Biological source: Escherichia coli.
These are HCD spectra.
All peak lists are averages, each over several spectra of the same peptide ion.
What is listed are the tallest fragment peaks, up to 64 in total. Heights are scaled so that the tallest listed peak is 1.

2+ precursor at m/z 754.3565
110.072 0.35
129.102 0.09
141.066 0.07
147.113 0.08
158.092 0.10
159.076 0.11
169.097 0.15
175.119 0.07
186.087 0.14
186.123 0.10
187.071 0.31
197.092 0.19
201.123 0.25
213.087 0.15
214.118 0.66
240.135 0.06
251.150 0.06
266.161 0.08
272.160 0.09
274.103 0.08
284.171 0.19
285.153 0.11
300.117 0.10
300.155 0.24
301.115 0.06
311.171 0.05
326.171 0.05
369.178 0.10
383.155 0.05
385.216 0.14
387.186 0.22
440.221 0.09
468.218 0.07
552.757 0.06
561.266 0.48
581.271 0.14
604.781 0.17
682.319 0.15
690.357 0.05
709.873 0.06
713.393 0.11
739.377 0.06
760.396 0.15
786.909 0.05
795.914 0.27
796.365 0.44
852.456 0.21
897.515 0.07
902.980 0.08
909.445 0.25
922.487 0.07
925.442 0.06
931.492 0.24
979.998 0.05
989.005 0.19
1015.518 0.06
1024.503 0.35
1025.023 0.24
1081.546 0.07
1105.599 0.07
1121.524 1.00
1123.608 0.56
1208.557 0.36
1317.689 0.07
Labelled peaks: [(158.09, "y1-NH3"), (159.08, "a2"), (175.12, "y1"), (187.07, "b2"), (201.12, "int(IS)"), (213.09, "int(PD)"), (272.16, "a3"), (300.12, "int(SPD)"), (300.16, "b3"), (326.17, "int(PDI)"), (369.18, "b4-H2O"), (387.19, "b4"), (440.22, "int(PDIN)"), (552.76, "y10-NH3++"), (561.27, "y10++"), (581.27, "y5"), (604.78, "y11++"), (682.32, "y6"), (796.37, "y7"), (909.45, "y8"), (1121.52, "y10"), (1208.56, "y11")]
Best hit: GEISPDINTSMTSR
Confidence in the match: 0.75
Also possible: GEISPDINTAM[+15.9949]TSR, 0.25